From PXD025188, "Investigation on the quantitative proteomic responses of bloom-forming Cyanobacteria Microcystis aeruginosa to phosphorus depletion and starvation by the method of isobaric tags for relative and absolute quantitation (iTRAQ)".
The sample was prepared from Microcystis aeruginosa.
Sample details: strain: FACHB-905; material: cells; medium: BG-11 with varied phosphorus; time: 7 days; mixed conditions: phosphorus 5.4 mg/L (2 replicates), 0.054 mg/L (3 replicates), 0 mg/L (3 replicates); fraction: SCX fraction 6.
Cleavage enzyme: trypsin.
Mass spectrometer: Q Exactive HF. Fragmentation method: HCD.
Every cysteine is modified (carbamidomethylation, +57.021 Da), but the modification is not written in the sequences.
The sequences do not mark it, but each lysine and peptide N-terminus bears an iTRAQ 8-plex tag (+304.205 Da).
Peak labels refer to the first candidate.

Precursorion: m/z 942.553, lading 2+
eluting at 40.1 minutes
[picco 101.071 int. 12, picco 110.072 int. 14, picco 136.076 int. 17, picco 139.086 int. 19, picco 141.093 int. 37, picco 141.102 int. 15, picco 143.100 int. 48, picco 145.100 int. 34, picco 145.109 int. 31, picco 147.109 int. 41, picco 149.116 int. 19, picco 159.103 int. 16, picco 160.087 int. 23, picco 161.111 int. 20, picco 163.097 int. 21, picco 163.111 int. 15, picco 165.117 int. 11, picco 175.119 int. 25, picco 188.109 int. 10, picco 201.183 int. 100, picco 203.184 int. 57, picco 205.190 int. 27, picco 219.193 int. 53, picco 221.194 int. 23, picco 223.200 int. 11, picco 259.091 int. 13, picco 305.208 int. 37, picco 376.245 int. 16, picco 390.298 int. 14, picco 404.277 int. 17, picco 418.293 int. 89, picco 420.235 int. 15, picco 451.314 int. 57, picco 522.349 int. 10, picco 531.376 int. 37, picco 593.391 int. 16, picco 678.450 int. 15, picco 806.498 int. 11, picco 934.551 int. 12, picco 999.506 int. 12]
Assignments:
* 101.071 = imm Q
* 305.208 = tag ion
* 390.298 = a(1)
* 418.293 = b(1)
* 451.314 = y(1)
* 522.349 = y(2)
* 531.376 = b(2)
* 593.391 = y(3)
* 678.450 = b(3)
* 806.498 = b(4)
* 934.551 = b(5)
Rank 1: LLFQQLEDAAK
Match confidence: 0.99
Modifications: only the fixed ones
Matched intensity: 29%
Source protein: FAD-dependent oxidoreductase (MAE_38540, B0JPV2)
Protein's organism: Microcystis aeruginosa
Neutral mass: 1883.091 Da
Order taken from the database: L6-D8